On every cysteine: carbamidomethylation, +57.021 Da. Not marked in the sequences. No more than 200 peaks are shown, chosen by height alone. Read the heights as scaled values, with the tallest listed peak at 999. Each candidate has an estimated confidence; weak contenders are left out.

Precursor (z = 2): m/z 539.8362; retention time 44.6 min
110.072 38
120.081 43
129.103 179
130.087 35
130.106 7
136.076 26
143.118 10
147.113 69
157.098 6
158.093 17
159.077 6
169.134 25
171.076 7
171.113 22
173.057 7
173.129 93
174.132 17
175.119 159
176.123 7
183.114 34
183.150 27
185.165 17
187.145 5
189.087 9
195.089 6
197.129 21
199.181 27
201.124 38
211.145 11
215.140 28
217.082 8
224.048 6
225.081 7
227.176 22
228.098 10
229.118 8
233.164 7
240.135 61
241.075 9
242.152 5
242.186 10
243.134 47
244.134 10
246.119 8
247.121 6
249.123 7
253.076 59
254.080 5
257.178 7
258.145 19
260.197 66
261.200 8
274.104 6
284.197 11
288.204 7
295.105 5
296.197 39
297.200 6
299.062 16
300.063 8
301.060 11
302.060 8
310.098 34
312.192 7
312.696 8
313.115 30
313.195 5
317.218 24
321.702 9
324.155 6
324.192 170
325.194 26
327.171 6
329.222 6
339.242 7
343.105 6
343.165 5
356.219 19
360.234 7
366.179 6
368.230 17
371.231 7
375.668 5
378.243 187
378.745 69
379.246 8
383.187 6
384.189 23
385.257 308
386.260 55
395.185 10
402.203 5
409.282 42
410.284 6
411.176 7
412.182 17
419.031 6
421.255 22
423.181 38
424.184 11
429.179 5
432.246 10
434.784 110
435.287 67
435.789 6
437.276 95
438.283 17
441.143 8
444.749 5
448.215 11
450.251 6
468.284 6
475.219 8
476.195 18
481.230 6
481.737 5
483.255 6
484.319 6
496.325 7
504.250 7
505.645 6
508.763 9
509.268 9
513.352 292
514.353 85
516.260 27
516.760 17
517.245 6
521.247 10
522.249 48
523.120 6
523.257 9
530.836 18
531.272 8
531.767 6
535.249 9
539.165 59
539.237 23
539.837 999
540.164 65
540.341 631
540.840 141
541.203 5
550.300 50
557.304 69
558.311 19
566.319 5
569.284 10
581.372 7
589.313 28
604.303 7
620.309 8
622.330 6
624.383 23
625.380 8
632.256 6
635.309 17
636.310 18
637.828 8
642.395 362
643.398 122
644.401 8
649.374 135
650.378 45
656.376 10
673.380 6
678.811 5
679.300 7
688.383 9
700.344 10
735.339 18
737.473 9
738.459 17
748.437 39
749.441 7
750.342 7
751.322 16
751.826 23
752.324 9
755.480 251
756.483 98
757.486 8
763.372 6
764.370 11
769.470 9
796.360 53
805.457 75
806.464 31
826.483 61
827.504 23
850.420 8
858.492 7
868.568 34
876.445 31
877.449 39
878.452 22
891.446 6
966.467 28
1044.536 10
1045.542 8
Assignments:
precursor²⁺ 539.837
precursor²⁺ M+1 540.341
y_5 642.395
y_3 385.257
y_4 513.352
y_6 755.480
y_6²⁺ 378.243
b_3 324.192
y_1 175.119
precursor²⁺ M+2 540.840
y_5 M+1 643.398
y_7²⁺ 434.784
y_6 M+1 756.483
b_4 437.276
y_4 M+1 514.353
y_6²⁺ M+1 378.745
y_7²⁺ M+1 435.287
internal-EK-H2O 240.135
y_3 M+1 386.260
internal-LE 243.134
a_4 409.282
a_3 296.197
a_2 183.114
y_7 868.568
internal-LE-CO 215.140
internal-IL-CO 199.181
internal-PI-CO 183.150
b_3 M+1 325.194
y_5-H2O 624.383
internal-IL 227.176
internal-ILE 356.219
internal-EK 258.145
precursor-H2O²⁺ 530.836
y_3-NH3 368.230
b_4 M+1 438.283
y_1-NH3 158.093
y_6-NH3 738.459
internal-PI 211.145
y_6-H2O 737.473
y_5²⁺ 321.702
y_6²⁺ M+2 379.246
y_5-H2O²⁺ 312.696
y_5 M+2 644.401
y_6 M+2 757.486
internal-KPI 339.242
y_4²⁺ 257.178
internal-LEK 371.231
y_4-NH3 496.325
y_1 M+1 176.123
y_2 288.204
a_3 M+1 297.200
y_8²⁺ 484.319
y_7²⁺ M+2 435.789
a_4 M+1 410.284
internal-LEKP 468.284
y_5-H2O²⁺ M+1 313.195
b_5 566.319
Suggested sequence: [Gln->pyro-Glu]-QVILEKPIR
P(correct): 99%
Chemical formula: C50H87N13O13 | Calculated monoisotopic mass: 1077.6546 Da | Precursor mass error: +3.0 ppm | Cleavages seen: 8 of 8 | Source protein: Protein kinase C zeta type (PRKCZ, Q05513) | Protein positions: 468-476 | Species: Homo sapiens | Observed mass: 1077.658 Da

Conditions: Species of origin: Homo sapiens. Fragmented by HCD.